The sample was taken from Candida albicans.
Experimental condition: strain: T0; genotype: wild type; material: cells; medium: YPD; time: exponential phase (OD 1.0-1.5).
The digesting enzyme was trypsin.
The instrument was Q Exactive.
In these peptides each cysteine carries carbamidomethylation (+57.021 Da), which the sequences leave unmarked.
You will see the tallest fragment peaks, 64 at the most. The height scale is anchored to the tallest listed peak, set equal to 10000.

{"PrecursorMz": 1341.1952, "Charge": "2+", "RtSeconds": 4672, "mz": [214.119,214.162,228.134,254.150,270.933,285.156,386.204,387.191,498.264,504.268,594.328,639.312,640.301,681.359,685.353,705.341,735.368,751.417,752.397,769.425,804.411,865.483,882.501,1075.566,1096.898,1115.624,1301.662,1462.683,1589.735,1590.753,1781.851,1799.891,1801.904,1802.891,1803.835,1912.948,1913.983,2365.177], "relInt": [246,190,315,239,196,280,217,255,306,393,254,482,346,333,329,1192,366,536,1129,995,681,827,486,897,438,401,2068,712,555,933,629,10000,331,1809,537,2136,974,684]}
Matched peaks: 1799.891 = y17 | 1301.662 = y12 | 705.341 = y6 | 752.397 = b8-NH3 | 769.425 = b8 | 1075.566 = y10 | 865.483 = b9-NH3 | 804.411 = y7 | 1589.735 = y15 | 751.417 = b8-H2O | 882.501 = b9 | 639.312 = b7-NH3 | 504.268 = y4 | 228.134 = internal LN | 285.156 = internal GNI | 387.191 = y3-H2O | 214.119 = internal NV | 254.150 = b3-H2O | 386.204 = b4
Plausible peptides:
1. ASLNVGNILPLGACPEGTIVSNVEEK [90%]
Error: +0.6 ppm | Explained intensity: 65%